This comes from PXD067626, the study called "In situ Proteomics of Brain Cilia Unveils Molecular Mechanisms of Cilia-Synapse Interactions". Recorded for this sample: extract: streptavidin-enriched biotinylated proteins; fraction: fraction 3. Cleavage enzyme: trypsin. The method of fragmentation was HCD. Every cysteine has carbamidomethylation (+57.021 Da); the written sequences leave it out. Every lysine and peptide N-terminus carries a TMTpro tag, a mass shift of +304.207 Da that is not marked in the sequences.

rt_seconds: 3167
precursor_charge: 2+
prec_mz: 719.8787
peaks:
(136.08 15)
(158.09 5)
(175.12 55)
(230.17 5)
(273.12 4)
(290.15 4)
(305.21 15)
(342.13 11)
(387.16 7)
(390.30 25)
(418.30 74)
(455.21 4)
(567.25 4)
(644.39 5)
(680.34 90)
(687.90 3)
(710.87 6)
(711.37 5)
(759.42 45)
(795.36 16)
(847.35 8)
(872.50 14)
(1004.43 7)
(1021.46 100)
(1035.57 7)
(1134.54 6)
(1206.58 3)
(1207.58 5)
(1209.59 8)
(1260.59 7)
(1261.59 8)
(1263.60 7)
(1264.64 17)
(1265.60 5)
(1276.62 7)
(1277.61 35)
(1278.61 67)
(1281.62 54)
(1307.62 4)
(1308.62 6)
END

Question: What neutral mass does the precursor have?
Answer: 1437.743 Da = 2 × (m/z − 1.00728).

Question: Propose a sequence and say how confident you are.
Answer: LPEDLYNDR
Est. probability: 0.99

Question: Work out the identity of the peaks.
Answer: y1 (175.12), y2 (290.15), y4 (567.25), y5 (680.34), y6 (795.36), y8 (1021.46), b1 (418.30), b3 (644.39), b4 (759.42), b5 (872.50), b6 (1035.57), b8 (1264.64), y1-NH3 (158.09), y2-NH3 (273.12), y3-NH3 (387.16), y8-NH3 (1004.43), a1 (390.30), precursor-H2O++ (710.87), precursor-NH3++ (711.37), internal PED (342.13), internal PEDL (455.21), Y immonium (136.08), whole tag (305.21)

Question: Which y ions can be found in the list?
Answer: y1, y2, y4, y5, y6 and y8.

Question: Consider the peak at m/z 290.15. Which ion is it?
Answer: The peak at m/z 290.15 is assigned to y2, which represents the last 2 residues (DR), charge 1+.

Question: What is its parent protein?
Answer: Cytochrome b-c1 complex subunit 7 (Uqcrb, Q9D855), residues 51 to 59.